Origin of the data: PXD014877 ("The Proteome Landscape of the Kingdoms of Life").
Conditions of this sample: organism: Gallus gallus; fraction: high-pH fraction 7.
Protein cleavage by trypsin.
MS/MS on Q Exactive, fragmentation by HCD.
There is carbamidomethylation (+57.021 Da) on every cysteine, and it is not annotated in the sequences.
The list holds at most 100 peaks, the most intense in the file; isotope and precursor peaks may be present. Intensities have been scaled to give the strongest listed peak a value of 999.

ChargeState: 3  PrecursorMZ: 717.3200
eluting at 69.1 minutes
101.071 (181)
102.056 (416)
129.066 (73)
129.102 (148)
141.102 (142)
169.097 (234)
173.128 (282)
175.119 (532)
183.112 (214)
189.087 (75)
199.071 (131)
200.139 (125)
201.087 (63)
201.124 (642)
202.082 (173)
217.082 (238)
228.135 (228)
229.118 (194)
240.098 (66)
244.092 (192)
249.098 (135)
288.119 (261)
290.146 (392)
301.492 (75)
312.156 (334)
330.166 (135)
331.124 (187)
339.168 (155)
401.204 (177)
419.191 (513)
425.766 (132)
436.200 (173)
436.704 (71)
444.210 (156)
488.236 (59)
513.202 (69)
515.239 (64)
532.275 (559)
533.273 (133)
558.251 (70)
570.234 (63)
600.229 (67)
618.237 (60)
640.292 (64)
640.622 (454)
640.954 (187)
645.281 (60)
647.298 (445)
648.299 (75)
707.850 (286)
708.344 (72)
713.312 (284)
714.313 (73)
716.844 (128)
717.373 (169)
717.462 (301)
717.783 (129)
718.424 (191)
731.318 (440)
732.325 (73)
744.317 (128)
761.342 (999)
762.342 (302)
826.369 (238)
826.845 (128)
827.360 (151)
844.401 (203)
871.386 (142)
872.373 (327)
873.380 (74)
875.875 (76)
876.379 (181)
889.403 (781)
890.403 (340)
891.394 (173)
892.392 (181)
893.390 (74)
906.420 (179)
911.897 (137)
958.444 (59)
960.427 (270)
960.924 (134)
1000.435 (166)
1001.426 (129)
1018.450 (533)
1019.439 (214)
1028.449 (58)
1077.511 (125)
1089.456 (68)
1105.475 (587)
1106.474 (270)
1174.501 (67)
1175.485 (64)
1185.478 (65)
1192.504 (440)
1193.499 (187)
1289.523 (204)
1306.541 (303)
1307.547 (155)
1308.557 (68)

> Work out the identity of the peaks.
175.119: y1 +R, 290.146: y2 +D, 419.191: y3 +E, 532.275: y4 +L, 647.298: y5 +D, 761.342: y6 +N, 889.403: y7 +Q, 1018.450: y8 +E, 1105.475: y9 +S, 1192.504: y10 +S, 1306.541: y11 +N, 201.124: b2 +LS, 330.166: b3 +E, 401.204: b4 +A, 488.236: b5 +S, 731.318: b8 +GGE, 844.401: b9 +I, 958.444: b10 +N, 515.239: y4-NH3, 744.317: y6-NH3, 871.386: y7-H2O, 872.373: y7-NH3, 436.200: y7-H2O++, 1000.435: y8-H2O, 1001.426: y8-NH3, 1174.501: y10-H2O, 1175.485: y10-NH3, 1289.523: y11-NH3, 183.112: b2-H2O, 312.156: b3-H2O, 713.312: b8-H2O, 1028.449: b11-NH3, 173.128: a2, 189.087: internal SE-CO, 199.071: internal SE-H2O, 200.139: internal IN-CO, 201.087: internal EA, 202.082: internal NS, 217.082: internal SE, 228.135: internal IN, 229.118: internal DL, 244.092: internal GGE, 288.119: internal SEA, 331.124: internal SGGE, 444.210: internal EINS, 101.071: imm. Q, 102.056: imm. E, 436.704: y7-H2O++ 13C, 533.273: y4 13C, 648.299: y5 13C, 714.313: b8-H2O 13C, 732.325: b8 13C, 762.342: y6 13C, 873.380: y7-NH3 13C, 890.403: y7 13C, 1106.474: y9 13C, 1193.499: y10 13C, 1307.547: y11 13C, 1308.557: y11 13C2

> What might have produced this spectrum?
LSEASGGEINSSEQNDLEDR (0.99)

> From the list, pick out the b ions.
b2, b3, b4, b5, b8, b9 and b10.

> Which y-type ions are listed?
y1, y2, y3, y4, y5, y6, y7, y8, y9, y10 and y11.

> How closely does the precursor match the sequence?
The calculated m/z is 717.3208, so the error is -1.2 ppm.